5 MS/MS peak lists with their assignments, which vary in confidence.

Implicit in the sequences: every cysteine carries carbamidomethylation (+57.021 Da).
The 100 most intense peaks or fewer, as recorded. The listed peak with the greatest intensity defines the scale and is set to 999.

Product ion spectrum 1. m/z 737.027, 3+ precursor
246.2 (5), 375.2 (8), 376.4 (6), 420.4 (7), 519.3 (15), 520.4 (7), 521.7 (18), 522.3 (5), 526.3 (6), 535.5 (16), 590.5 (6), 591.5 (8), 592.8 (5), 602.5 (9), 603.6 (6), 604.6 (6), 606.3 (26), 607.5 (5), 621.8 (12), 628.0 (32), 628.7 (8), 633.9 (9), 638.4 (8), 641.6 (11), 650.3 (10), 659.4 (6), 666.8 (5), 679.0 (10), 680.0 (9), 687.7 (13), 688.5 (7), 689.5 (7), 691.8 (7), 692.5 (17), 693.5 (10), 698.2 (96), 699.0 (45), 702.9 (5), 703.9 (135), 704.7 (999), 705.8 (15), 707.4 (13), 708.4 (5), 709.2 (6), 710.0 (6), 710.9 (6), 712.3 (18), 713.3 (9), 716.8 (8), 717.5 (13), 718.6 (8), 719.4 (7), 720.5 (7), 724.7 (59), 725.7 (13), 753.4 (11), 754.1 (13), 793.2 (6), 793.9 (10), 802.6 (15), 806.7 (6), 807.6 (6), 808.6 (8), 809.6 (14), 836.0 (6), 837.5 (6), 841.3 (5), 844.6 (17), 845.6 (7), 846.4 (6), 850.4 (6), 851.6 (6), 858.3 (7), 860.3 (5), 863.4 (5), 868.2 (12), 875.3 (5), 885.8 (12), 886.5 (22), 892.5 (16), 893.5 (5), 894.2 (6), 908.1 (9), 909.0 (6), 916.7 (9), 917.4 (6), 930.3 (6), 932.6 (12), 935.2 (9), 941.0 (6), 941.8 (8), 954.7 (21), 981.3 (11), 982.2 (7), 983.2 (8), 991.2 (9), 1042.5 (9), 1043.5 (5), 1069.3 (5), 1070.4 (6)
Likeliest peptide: LVQHQPTQHPTSEELS[+79.9663]IGK
Conf.: 0.50
Alternative assignments: LVQHQPTQHPTS[+79.9663]EELSIGK (prob. 0.35); LVQHQPTQHPT[+79.9663]SEELSIGK (prob. 0.05)
The doubt is over which residue is modified.
Observed mass: 2208.059 Da
Peak annotations, taking the likeliest candidate: precursor-98^3+ = 704.7, b5 = 606.3, b17-98^2+ = 954.7, b5 M+1 = 607.5

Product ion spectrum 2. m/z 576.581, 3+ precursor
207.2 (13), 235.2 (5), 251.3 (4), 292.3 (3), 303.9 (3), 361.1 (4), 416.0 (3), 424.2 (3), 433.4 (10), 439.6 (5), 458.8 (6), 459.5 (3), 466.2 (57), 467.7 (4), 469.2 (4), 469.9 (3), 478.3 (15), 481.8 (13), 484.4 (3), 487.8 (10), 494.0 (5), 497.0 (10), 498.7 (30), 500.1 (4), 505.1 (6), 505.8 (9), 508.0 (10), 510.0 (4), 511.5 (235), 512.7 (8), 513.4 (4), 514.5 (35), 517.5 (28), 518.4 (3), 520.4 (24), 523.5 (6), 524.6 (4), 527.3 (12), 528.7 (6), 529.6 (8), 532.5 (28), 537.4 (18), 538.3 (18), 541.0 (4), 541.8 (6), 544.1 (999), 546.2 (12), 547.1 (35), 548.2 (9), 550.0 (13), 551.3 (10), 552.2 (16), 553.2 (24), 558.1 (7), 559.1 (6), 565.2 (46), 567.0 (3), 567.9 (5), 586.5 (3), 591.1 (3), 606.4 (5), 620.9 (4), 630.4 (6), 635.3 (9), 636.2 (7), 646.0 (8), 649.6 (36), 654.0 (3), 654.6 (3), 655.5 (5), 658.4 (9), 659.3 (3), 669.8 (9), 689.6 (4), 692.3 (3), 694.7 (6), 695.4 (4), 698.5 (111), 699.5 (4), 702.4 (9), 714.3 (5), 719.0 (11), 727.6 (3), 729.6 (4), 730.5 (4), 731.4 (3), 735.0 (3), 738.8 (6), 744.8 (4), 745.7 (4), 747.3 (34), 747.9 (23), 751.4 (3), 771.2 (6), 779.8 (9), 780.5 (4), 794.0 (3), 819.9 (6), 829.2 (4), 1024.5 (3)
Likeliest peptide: AYGS[+79.9663]VRS[+79.9663]QLHELHA
Conf.: 0.60
Observed mass: 1726.721 Da
Peak annotations: precursor-98^3+ = 544.1, y12-98^2+ = 698.5, y12-98^3+ = 466.2, b13-98^3+ = 514.5, y12^2+ = 747.3, y13-98^3+ = 520.4

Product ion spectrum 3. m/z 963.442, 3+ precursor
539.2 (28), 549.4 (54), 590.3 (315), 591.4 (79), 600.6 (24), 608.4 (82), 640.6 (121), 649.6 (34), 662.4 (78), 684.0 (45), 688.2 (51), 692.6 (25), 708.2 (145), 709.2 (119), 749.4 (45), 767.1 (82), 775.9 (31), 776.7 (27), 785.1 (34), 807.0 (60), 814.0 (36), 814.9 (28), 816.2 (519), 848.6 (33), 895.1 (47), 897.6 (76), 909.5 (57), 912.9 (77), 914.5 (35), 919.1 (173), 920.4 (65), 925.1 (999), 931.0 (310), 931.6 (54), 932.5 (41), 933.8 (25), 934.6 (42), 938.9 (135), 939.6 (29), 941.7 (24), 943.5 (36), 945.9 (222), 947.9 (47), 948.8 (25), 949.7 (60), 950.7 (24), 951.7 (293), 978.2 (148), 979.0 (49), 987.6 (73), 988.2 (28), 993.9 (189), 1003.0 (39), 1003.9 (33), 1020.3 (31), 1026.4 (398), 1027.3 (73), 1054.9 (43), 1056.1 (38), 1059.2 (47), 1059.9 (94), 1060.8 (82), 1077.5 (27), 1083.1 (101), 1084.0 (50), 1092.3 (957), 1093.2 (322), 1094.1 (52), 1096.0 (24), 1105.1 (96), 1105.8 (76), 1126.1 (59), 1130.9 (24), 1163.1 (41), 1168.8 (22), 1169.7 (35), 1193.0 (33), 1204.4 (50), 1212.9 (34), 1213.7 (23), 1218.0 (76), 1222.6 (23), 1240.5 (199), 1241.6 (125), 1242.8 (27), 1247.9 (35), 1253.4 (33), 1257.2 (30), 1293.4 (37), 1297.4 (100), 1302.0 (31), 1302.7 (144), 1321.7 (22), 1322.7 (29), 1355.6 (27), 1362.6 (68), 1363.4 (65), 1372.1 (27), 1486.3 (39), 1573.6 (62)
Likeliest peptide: ERPRS[+79.9663]PPTNSLSMDYQTADSESVLK
Conf.: 0.70
Alternative assignments: ERPRSPPTNSLS[+79.9663]MDYQTADSESVLK (prob. 0.15); ERPRSPPTNS[+79.9663]LSMDYQTADSESVLK (prob. 0.10)
The doubt is over which residue is modified.
Observed mass: 2887.304 Da
Peak annotations, taking the likeliest candidate: y20^2+ = 1092.3, b14-18^2+ = 816.2, precursor-98^3+ = 931.0, y11 = 1240.5, y11 M+1 = 1241.6, y20-18^2+ = 1083.1, b19-18^2+ = 1105.1, b5-98 = 608.4, y6 = 662.4, y14 = 1573.6, b14-98^2+ = 775.9, b24-98^2+ = 1322.7, y12 = 1355.6, y10 = 1077.5

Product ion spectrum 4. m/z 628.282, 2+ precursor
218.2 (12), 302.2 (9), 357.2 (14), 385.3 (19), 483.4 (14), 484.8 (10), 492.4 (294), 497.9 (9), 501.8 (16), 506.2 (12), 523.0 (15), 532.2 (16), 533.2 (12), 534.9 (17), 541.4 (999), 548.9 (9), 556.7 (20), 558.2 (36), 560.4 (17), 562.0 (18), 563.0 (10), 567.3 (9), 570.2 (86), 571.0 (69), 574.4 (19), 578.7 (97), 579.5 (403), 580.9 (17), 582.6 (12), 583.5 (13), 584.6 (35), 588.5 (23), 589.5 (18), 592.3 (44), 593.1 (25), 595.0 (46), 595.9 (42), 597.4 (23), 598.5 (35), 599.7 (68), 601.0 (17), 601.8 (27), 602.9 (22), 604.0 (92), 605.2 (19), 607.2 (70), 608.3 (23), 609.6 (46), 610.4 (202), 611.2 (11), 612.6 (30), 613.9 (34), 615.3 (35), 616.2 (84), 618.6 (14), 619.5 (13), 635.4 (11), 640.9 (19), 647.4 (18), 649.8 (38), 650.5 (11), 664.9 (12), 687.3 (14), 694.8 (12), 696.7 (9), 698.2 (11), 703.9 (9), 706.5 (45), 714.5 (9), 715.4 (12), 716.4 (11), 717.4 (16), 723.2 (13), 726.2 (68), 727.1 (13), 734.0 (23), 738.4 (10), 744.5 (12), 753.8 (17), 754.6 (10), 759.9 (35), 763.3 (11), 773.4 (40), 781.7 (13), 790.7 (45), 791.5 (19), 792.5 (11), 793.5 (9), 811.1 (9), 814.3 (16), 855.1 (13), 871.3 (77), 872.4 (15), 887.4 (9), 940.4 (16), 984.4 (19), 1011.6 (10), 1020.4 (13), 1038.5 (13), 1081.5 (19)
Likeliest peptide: SSPLGS[+79.9663]SDNLAK
Conf.: 0.85
Alternative assignments: SSPLGSS[+79.9663]DNLAK (prob. 0.15)
The doubt is over which residue is modified.
Calculated mass: 1254.5493 Da
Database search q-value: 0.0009
Observed mass: 1254.549 Da
Peak annotations, taking the likeliest candidate: y10^2+ = 541.4, precursor-98^2+ = 579.5, y10-98^2+ = 492.4, y8 = 871.3, y8-98 = 773.4, b7-98 = 598.5, y8 M+1 = 872.4

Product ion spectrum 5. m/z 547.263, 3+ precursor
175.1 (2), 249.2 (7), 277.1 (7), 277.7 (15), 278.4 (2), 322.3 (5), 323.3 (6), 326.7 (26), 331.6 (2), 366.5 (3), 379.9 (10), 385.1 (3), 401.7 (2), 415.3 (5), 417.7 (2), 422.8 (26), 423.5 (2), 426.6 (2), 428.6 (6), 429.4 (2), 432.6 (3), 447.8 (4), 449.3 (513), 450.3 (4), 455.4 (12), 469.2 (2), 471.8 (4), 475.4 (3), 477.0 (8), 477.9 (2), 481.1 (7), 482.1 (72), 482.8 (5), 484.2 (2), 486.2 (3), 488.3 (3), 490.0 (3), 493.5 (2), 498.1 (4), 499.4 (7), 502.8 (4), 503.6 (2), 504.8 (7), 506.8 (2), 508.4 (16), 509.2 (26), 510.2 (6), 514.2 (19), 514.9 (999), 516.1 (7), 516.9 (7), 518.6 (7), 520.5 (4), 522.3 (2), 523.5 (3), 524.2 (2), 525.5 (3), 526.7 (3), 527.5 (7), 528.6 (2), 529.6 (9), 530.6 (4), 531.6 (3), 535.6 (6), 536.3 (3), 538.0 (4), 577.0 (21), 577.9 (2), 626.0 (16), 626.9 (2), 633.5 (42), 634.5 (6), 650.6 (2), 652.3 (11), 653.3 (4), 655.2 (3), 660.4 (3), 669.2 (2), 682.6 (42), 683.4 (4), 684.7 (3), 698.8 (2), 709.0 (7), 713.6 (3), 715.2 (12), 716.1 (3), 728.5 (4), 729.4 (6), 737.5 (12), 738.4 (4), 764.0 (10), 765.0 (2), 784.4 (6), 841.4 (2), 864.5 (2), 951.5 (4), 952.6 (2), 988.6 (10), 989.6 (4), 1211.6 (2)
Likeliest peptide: IYLHQEGFPGS[+79.9663]RR
Conf.: 0.99
Calculated mass: 1638.7668 Da
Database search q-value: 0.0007
Observed mass: 1638.767 Da
Peak annotations: precursor-98^3+ = 514.9, y11-18^3+ = 449.3, y11^2+ = 682.6, y11-98^2+ = 633.5, y5^2+ = 326.7, y11-98^3+ = 422.8, b4-18 = 509.2, y10-98^2+ = 577.0, b4-18 M+1 = 510.2

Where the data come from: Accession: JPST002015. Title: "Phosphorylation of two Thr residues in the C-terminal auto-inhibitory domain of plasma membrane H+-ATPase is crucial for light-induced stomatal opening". Sampled organism(s): Arabidopsis thaliana. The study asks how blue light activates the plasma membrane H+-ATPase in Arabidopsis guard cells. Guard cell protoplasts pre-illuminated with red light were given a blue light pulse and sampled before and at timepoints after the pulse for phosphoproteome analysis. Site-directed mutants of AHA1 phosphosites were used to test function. Protease for the digest: trypsin. The measurements were made on LTQ Orbitrap. Fragment tolerance: 0.5 m/z.